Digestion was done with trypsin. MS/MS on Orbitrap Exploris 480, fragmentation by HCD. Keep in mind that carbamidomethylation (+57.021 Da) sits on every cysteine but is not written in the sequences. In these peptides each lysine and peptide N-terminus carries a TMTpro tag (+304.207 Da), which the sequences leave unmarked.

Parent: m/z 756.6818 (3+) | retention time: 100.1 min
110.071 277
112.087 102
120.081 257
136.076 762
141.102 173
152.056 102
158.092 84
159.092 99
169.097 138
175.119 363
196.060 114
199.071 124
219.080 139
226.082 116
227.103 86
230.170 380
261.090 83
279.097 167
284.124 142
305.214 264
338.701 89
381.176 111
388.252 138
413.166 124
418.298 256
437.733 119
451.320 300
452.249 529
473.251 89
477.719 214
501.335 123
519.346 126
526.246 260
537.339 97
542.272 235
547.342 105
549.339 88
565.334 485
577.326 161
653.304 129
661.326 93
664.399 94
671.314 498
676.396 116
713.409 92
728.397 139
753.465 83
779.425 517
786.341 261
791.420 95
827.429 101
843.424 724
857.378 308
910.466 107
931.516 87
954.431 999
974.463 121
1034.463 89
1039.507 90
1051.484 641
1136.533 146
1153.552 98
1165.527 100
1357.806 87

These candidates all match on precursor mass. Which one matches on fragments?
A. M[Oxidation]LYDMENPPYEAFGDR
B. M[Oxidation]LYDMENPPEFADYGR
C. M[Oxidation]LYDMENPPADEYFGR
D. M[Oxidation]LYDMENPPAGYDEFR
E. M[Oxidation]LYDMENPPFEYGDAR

C, peptide M[Oxidation]LYDMENPPADEYFGR. A count of matched b and y ions gives 12 for A, 12 for B, 15 for C, 13 for D and 12 for E.

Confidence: 99%
Ions assigned:
| m/z | ion |
|---|---|
| 112.087 | imm R-NH3 |
| 120.081 | imm F |
| 136.076 | imm Y |
| 141.102 | PA-CO internal |
| 158.092 | y1-NH3 |
| 169.097 | PA internal |
| 175.119 | y1 |
| 261.090 | ME internal |
| 279.097 | YD internal |
| 284.124 | PAD internal |
| 305.214 | intact tag |
| 381.176 | PPAD internal |
| 413.166 | PADE internal |
| 452.249 | b1 |
| 477.719 | y8²⁺ |
| 501.335 | b2-CH4SO |
| 526.246 | y9²⁺ |
| 537.339 | a2 |
| 542.272 | y4 |
| 565.334 | b2 |
| 653.304 | y5-H2O |
| 664.399 | b3-CH4SO |
| 671.314 | y5 |
| 728.397 | b3 |
| 779.425 | b4-CH4SO |
| 786.341 | y6 |
| 843.424 | b4 |
| 857.378 | y7 |
| 910.466 | b5-CH4SO |
| 954.431 | y8 |
| 974.463 | b5 |
| 1034.463 | y9-NH3 |
| 1039.507 | b6-CH4SO |
| 1051.484 | y9 |
| 1153.552 | b7-CH4SO |
| 1165.527 | y10 |